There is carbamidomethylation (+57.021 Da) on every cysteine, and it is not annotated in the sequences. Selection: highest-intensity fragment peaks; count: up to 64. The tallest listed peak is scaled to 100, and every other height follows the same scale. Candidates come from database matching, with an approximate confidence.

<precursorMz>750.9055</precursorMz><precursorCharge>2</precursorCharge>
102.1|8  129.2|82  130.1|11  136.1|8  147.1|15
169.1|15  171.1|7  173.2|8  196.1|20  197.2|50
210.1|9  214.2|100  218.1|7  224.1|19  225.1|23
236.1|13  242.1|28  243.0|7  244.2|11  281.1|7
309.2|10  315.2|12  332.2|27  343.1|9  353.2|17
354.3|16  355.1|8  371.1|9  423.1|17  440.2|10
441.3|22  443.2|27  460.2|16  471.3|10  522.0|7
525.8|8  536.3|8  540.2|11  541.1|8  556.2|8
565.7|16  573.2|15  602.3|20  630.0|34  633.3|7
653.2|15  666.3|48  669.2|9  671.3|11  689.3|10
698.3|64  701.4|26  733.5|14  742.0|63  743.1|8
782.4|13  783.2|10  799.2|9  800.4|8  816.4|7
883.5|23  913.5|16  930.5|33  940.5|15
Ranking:
- QIESLNDKLQNAK (0.99)
Mods: none | Share of listed intensity explained: 50% | Measured neutral mass: 1499.796 Da
Fragment assignments: 214.2 a2 | 129.2 y1-H2O | 742.0 parent-H2O++ | 930.5 y8 | 242.1 b2 | 443.2 y4-NH3 | 332.2 y3 | 701.4 y6 | 225.1 b2-NH3 | 441.3 b4-NH3 | 224.1 b2-H2O | 353.2 b3-H2O | 913.5 y8-NH3 | 460.2 y4 | 573.2 y5 | 147.1 y1 | 782.4 b7-H2O | 315.2 y3-NH3 | 440.2 b4-H2O | 371.1 b3 | 343.1 a3 | 800.4 b7 | 218.1 y2 | 816.4 y7

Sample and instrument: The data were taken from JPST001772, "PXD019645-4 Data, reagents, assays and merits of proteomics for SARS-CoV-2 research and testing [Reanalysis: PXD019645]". Proteolytic enzyme: trypsin. The instrument was Orbitrap Fusion Lumos. The fragment scans are low resolution (about ±0.5 m/z).